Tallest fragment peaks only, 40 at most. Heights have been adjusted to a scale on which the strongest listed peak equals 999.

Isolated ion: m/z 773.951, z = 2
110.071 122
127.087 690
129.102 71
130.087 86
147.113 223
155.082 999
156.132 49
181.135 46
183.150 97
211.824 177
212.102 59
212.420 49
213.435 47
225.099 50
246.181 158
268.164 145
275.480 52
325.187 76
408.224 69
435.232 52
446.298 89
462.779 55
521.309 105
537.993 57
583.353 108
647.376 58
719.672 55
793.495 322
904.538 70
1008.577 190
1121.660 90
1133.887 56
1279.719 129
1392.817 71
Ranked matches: {"GPLGTLSQPIHSLVK": "very high, 99%"}
PTMs: none; Chemical formula: C70H119N19O20; Intensity explained: 82%; Backbone bonds with an ion: 10 of 14; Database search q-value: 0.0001
Assignments: imm(H) at 110.071 | a2 at 127.087 | y1-H2O at 129.102 | y1-NH3 at 130.087 | y1 at 147.113 | b2 at 155.082 | int(HS) at 225.099 | y2 at 246.181 | b3 at 268.164 | b4 at 325.187 | b5-H2O at 408.224 | int(PIHS) at 435.232 | y4 at 446.298 | b6-H2O at 521.309 | y5 at 583.353 | y7 at 793.495 | y8-NH3 at 904.538 | y9 at 1008.577 | y10 at 1121.660 | y12 at 1279.719 | y13 at 1392.817

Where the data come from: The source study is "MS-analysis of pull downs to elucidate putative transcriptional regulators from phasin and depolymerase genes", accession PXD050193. Sample organism: Cupriavidus necator H16. Recorded for this sample: strain: Re2058/pCB113 (derived from H16); material: promoter pull-down eluate from crude protein extract; medium: mineral salts medium with canola oil and urea; treatment: promoter DNA pull-down. Protease used: trypsin. Mass spectrometer used: Q Exactive HF. The peak lists were processed by MaxQuant, which moves fragments of known charge to their 1+ m/z.